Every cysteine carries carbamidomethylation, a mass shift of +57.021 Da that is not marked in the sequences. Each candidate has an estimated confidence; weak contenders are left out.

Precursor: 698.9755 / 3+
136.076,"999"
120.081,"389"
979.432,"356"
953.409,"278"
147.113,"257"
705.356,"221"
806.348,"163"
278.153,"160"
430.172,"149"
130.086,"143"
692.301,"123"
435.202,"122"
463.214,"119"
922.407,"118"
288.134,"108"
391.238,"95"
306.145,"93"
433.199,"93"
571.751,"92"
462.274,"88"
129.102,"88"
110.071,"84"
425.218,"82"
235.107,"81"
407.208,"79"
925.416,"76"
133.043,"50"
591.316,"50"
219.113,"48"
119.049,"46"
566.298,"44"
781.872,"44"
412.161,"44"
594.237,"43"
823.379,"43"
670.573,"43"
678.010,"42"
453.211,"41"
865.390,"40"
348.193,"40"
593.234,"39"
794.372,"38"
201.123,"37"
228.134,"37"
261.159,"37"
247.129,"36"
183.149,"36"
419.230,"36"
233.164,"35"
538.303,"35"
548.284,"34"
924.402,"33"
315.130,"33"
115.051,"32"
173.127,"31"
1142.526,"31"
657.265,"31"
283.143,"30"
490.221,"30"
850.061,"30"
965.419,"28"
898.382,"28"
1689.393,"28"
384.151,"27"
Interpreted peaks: 110.071 imm H, 115.051 int(GG), 120.081 imm F, 129.102 y1-H2O, 130.086 y1-NH3, 133.043 imm C(cam), 136.076 imm Y, 147.113 y1, 278.153 y2, 315.130 int(NEA), 391.238 y3, 412.161 b3-H2O, 430.172 b3, 433.199 y7++, 462.274 y4, 490.221 y9++, 571.751 y10++, 591.316 y5, 593.234 b4, 692.301 b5, 705.356 y6, 806.348 b7, 865.390 y7, 922.407 y8, 925.416 a8, 953.409 b8, 979.432 y9
Suggested sequence: EYHYVGGFYGGCNEALMK
How sure: near certain
Modified residues: only the fixed ones; Error: +3.4 ppm; Intensity explained: 71%; Protein: Dipeptidyl peptidase 1 (CTSC, P53634); Position in protein: 344-361; Taxon: Homo sapiens; Order taken from the database: E1-H3

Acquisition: The sample comes from Homo sapiens. Experimental condition: material: colorectal tissue, microdissected cells (FFPE); clinical group: cancer. Which fragmentation method? HCD.